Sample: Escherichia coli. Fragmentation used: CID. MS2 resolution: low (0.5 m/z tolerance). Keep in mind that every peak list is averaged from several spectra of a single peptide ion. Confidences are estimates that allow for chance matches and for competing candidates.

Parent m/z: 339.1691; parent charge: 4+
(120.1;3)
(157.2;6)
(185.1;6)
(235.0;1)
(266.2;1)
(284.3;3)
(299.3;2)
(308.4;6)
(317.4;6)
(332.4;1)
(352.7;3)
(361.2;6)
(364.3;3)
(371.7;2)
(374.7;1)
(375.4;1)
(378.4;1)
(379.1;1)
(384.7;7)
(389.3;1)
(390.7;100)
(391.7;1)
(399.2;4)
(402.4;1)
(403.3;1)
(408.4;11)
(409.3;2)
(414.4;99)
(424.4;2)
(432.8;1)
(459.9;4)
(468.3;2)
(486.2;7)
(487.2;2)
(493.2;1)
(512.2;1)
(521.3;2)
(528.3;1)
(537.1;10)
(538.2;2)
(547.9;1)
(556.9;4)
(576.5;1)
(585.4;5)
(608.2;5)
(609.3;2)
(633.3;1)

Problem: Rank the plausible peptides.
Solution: {"LAGGHAVDFSDHK": "99%"}

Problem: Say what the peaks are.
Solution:
ion	m/z
immonium F	120.1
a2	157.2
b2	185.1
y2	284.3
b8²⁺	361.2
y11³⁺	390.7
y3	399.2
y12-H2O³⁺	408.4
y12³⁺	414.4
y8²⁺	459.9
y4	486.2
y4 M+1	487.2
y10²⁺	556.9
y11²⁺	585.4

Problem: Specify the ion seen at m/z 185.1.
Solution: Assignment for m/z 185.1: b2, i.e. the first 2 residues (LA), charge 1+.

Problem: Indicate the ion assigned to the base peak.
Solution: Ion: y11³⁺. m/z: 390.7. Corresponds to the last 11 residues (GGHAVDFSDHK), charge 3+.